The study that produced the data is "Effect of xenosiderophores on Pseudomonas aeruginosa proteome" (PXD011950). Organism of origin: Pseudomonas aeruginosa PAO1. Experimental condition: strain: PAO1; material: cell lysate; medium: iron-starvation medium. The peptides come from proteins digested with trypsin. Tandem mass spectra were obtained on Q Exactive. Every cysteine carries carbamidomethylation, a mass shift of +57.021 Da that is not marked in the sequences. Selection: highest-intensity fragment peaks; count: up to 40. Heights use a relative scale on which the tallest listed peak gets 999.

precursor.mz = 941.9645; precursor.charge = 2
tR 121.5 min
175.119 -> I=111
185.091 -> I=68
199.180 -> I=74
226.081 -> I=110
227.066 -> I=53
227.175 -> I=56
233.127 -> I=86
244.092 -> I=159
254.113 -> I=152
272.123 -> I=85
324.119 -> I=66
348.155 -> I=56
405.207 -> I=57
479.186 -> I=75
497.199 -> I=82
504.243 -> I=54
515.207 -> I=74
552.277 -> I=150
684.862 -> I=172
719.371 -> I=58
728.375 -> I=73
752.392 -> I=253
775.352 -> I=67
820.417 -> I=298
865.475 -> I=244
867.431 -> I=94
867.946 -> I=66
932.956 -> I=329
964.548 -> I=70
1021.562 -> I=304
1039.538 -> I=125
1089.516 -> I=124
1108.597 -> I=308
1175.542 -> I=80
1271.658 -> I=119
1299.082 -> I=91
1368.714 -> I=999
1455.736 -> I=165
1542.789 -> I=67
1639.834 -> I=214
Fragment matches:
| m/z | ion |
|---|---|
| 175.119 | y1 |
| 405.207 | y3 |
| 552.277 | y4 |
| 752.392 | y6 |
| 865.475 | y7 |
| 964.548 | y8 |
| 1021.562 | y9 |
| 1108.597 | y10 |
| 1271.658 | y11 |
| 1368.714 | y12 |
| 684.862 | y12²⁺ |
| 1455.736 | y13 |
| 728.375 | y13²⁺ |
| 1542.789 | y14 |
| 1639.834 | y15 |
| 820.417 | y15²⁺ |
| 244.092 | b2 |
| 515.207 | b5 |
| 719.371 | y13-H2O²⁺ |
| 226.081 | b2-H2O |
| 227.066 | b2-NH3 |
| 324.119 | b3-NH3 |
| 497.199 | b5-H2O |
| 932.956 | p-H2O²⁺ |
| 185.091 | internal PS |
| 254.113 | internal PSS-H2O |
| 272.123 | internal PSS |
| 348.155 | internal SPY |
| 504.243 | internal PYSGV |
Likeliest peptide: QDPSSPYSGVISIFTER
ID confidence: 99%
Chemical formula: C83H127N21O29 | Monoisotopic mass: 1881.9109 Da | Precursor error: +1.9 ppm | Cleavages seen: 13 of 16 | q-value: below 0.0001 | Source protein: Probable epimerase (PA4068, Q9HWW0) | Protein positions: 181-197 | Neutral mass: 1881.914 Da | Order not fixed by the main ion series: Q1-D2, S12-I13, T15-E16